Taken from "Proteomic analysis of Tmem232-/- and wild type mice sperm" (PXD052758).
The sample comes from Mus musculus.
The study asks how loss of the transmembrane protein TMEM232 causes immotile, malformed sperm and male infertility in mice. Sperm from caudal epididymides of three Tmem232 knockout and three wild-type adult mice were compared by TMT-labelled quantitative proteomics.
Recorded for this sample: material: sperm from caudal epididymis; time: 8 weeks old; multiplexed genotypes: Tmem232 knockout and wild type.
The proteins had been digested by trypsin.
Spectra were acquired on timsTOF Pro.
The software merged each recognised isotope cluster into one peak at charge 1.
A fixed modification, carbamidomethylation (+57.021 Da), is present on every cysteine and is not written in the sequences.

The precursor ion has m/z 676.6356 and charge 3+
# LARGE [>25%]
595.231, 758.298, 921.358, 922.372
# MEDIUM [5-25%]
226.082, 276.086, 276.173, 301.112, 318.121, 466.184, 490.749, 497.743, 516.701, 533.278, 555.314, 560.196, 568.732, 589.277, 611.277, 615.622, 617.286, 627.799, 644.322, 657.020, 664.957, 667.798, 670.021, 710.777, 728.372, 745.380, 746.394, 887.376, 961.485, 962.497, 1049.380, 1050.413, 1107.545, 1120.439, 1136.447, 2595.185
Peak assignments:
466.18	y3 +MCR
595.23	y4 +E
758.30	y5 +Y
921.36	y6 +Y
1136.45	y8 +SQ
568.73	y8^2
745.38	b6
1107.55	b9 +FSQ
318.12	y2-NH3
516.70	y7-NH3^2
728.37	b6-NH3
961.49	b8-H2O
962.50	b8-H2O M+1
Shortlist:
  KWDTLTFSQYYEMCR [very likely, 90%]
Precursor mass error: -3.3 ppm
Matched intensity: 48%
Bond coverage: 6 of 14
Protein: Long-chain-fatty-acid--CoA ligase ACSBG2 (Acsbg2, Q2XU92)
Taxon: Mus musculus